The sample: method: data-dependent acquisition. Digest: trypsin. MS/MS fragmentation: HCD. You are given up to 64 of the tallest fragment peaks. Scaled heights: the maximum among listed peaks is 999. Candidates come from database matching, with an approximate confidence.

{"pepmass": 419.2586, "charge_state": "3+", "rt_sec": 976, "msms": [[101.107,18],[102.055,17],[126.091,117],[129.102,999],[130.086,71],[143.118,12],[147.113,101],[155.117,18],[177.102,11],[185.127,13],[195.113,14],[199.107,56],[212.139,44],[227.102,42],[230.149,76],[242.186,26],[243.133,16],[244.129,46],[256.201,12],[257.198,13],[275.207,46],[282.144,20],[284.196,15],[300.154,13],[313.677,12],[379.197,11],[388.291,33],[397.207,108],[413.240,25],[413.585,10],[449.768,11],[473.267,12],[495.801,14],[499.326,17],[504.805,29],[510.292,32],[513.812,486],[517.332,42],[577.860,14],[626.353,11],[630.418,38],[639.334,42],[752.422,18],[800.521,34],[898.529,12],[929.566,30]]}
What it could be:
1. TKPEK[Acetyl]LELKK, probability 45%
2. TKPEK[Acetyl]IEIKK, probability 45%
Leucine and isoleucine cannot be told apart here.
Peaks accounted for for the first candidate: y1-H2O+ (129.10); y8++ (513.81); imm(K(ac)-NH3) (126.09); internal PEK[Acetyl] (397.21); y1+ (147.11); b2+ (230.15); y1-NH3+ (130.09); y2+ (275.21); b2-H2O+ (212.14); y4+ (517.33); internal PEK[Acetyl]LE (639.33); y5+ (630.42); y6+ (800.52); y3+ (388.29); internal PEK[Acetyl]L (510.29); y7+ (929.57); y8-H2O++ (504.81); internal EK[Acetyl]L (413.24); imm(K) (101.11); internal PEK[Acetyl]LEL (752.42); y4-H2O+ (499.33); imm(E) (102.06); y9++ (577.86); y2-H2O+ (257.20); b5++ (313.68); imm(K(ac)) (143.12); b5+ (626.35); internal PEK[Acetyl]-H2O (379.20); precursor-NH3+++ (413.59)